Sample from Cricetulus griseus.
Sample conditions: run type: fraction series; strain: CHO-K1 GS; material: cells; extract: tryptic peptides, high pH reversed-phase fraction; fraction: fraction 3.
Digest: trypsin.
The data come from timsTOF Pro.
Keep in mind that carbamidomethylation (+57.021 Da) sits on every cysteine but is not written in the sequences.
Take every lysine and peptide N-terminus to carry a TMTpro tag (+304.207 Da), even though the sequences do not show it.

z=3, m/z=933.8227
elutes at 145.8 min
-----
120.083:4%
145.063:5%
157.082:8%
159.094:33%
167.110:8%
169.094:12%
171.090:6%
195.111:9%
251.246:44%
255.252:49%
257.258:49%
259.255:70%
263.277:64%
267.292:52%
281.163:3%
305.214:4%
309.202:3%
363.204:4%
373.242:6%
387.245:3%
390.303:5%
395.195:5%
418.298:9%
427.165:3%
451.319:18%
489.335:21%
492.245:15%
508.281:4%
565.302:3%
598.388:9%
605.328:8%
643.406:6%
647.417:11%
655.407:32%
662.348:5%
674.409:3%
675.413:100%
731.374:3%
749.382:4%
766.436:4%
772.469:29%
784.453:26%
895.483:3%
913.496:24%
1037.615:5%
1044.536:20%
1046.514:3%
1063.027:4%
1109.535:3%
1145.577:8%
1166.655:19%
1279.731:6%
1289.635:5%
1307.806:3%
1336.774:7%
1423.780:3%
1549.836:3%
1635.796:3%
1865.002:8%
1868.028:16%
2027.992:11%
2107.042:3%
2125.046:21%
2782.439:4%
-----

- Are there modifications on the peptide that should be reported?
  No, none.

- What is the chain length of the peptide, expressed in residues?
  21 residues.

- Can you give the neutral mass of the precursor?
  It is 2798.446 Da, since (m/z − 1.00728) × 3 gives that value.

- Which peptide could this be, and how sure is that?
  IAWPPPAELGSSGSTMEEGFK
Est. probability: 0.99

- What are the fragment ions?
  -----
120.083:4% imm(F)
145.063:5% unknown
157.082:8% unknown
159.094:33% imm(W)
167.110:8% unknown
169.094:12% unknown
171.090:6% unknown
195.111:9% PP internal
251.246:44% unknown
255.252:49% unknown
257.258:49% unknown
259.255:70% unknown
263.277:64% unknown
267.292:52% unknown
281.163:3% unknown
305.214:4% whole tag
309.202:3% unknown
363.204:4% PPPA internal
373.242:6% unknown
387.245:3% unknown
390.303:5% a1+
395.195:5% PPAE internal
418.298:9% b1+
427.165:3% unknown
451.319:18% y1+
489.335:21% b2+
492.245:15% PPPAE internal
508.281:4% unknown
565.302:3% PPAELG internal
598.388:9% y2+
605.328:8% PPPAEL internal
643.406:6% unknown
647.417:11% a3+
655.407:32% y3+
662.348:5% unknown
674.409:3% unknown
675.413:100% b3+
731.374:3% unknown
749.382:4% unknown
766.436:4% y4-H2O+
772.469:29% b4+
784.453:26% y4+
895.483:3% y5-H2O+
913.496:24% y5+
1037.615:5% b7+
1044.536:20% y6+
1046.514:3% unknown
1063.027:4% y18++
1109.535:3% unknown
1145.577:8% y7+
1166.655:19% b8+
1279.731:6% b9+
1289.635:5% y9+
1307.806:3% unknown
1336.774:7% unknown
1423.780:3% b11+
1549.836:3% b13-H2O+
1635.796:3% unknown
1865.002:8% unknown
1868.028:16% unknown
2027.992:11% y17+
2107.042:3% y18-H2O+
2125.046:21% y18+
2782.439:4% unknown
-----

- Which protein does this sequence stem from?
  LIM domain and actin binding 1 (Lima1, G3HX69), residues 530 to 550.